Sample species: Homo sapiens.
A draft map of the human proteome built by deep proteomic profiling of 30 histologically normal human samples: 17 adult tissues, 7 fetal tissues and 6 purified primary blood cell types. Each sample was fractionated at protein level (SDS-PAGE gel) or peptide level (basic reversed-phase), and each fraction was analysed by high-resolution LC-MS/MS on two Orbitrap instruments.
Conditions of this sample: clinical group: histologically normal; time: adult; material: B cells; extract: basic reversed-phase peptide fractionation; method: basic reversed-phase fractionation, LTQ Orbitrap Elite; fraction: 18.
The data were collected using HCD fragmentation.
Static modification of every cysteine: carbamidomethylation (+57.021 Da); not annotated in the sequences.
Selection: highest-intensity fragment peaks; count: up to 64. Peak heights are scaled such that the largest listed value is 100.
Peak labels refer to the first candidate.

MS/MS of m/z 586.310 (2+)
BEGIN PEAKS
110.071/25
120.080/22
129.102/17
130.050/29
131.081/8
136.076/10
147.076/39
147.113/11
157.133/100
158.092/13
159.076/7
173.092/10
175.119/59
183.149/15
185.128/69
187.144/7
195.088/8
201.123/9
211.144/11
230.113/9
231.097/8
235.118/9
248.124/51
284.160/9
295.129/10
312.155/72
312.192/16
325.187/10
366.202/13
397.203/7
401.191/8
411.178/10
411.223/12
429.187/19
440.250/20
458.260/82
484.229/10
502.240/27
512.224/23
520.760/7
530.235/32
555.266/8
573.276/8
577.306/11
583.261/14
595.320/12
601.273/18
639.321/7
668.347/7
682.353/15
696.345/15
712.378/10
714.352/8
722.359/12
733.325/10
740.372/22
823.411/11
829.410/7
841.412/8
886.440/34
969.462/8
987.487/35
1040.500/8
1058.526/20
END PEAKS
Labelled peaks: 110.071: Imm-H, 120.080: Imm-F, 130.050: y1-NH3, 131.081: internal TG-CO, 147.076: y1, 157.133: a2, 159.076: internal TG, 173.092: internal AT, 183.149: internal PL-CO, 185.128: b2, 211.144: internal PL, 230.113: y2-H2O, 231.097: y2-NH3, 235.118: internal HP, 248.124: y2, 312.192: internal PLT, 325.187: b4-H2O, 397.203: b8-H2O++, 429.187: internal GFSH, 440.250: y4-H2O, 458.260: y4, 520.760: y10-H2O++, 595.320: y5, 682.353: y6, 696.345: b7-H2O, 714.352: b7, 886.440: y8, 987.487: y9, 1058.526: y10
Peptide call: LATGFSHPLTQ 99%
Formula: C53H82N14O16
Share of listed intensity explained: 57%
Protein match: Cytochrome b-245 chaperone 1 (CYBC1, Q9BQA9)
Position in protein: 130-140
Protein's organism: Homo sapiens
Neutral mass: 1170.605 Da